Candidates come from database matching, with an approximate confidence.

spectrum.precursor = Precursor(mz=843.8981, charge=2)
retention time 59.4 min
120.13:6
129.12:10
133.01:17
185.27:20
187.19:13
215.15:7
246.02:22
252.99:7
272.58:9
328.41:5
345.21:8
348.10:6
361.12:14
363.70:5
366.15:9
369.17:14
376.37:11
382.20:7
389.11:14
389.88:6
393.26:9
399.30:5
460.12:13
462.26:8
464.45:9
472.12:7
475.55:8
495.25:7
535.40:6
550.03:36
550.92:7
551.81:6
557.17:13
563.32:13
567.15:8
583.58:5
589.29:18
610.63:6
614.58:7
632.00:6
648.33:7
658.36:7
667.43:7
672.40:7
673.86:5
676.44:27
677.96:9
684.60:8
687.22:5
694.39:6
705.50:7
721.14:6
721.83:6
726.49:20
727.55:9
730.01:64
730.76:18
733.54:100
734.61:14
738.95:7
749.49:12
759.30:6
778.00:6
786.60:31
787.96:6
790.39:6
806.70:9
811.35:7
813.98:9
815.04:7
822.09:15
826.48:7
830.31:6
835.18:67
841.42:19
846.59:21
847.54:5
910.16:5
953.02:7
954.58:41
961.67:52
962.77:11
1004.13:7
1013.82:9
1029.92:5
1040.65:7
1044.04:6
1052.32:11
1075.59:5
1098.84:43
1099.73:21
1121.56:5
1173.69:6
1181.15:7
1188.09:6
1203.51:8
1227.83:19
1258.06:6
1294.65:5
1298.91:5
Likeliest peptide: DLC[+57.0215]AEHDIPTAAFAR (very strong)
Modified residues: carbamidomethylation on C3
Chemical formula: C72H111N21O24S
Calculated mass: 1685.7832 Da
Precursor mass error: -0.9 ppm
Cleavages seen: 11 of 14
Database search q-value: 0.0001
From protein: Phosphoribosylamine--glycine ligase (purD, A0AAX3WDQ7)
Taxon: Methylorubrum extorquens
Measured neutral mass: 1685.782 Da
Stretches of unproven order: P9-T10, F13-R15
Matched peaks: 120.13: immonium F, 361.12: a3, 376.37: y3-NH3, 389.11: b3, 393.26: y3, 460.12: b4, 464.45: y4, 535.40: y5, 550.03: y10²⁺, 589.29: b5, 614.58: y11²⁺, 726.49: b6, 727.55: b6 iso1, 730.01: y13²⁺, 733.54: y7, 734.61: y7 iso1, 786.60: y14²⁺, 835.18: parent-H2O²⁺, 841.42: b7, 846.59: y8, 847.54: y8 iso1, 954.58: b8, 961.67: y9, 962.77: y9 iso1, 1098.84: y10, 1099.73: y10 iso1, 1227.83: y11, 1294.65: b12, 1298.91: y12

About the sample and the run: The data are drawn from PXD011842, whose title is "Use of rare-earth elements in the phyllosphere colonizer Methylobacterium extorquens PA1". Taxonomy: Methylorubrum extorquens PA1. Sample conditions: strain: PA1; material: bacterial cells. The enzyme used for digestion was trypsin. Acquisition: HCD on Orbitrap Fusion. The fragment scans are low resolution (about ±0.5 m/z).